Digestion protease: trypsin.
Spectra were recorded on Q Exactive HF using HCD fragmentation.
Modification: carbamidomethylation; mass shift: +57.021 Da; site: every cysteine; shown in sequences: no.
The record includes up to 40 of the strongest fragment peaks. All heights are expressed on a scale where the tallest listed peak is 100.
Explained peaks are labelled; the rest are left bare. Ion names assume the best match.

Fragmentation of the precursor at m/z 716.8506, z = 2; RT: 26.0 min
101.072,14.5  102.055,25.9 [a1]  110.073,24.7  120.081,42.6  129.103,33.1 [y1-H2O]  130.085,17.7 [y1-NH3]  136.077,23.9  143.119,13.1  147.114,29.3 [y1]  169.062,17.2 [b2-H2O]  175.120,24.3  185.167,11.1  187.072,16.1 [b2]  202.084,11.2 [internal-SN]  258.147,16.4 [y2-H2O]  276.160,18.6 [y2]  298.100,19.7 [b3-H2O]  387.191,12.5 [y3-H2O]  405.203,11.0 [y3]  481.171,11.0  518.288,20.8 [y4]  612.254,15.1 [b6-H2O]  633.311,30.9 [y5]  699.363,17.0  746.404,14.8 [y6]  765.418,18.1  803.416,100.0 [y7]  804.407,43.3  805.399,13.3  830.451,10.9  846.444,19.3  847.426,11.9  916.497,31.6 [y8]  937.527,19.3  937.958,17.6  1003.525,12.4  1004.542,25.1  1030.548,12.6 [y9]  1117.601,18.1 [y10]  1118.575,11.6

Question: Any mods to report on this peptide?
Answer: No, there is none to report.

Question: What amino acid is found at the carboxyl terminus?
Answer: Residue: lysine (K).

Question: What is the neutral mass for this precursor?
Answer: Computed: 1431.687 Da. Method: (m/z − 1.00728) × 2.

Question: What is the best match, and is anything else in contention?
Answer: EGESNLGLDLEEK [99%]

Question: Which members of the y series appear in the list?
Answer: y1, y2, y3, y4, y5, y6, y7, y8, y9 and y10.

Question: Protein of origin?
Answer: Small integral membrane protein 24 (SMIM24, O75264), residues 105 to 117.

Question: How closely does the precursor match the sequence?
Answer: Compared with the calculated m/z (716.8437), the error amounts to +9.6 ppm.

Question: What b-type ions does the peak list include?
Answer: b2.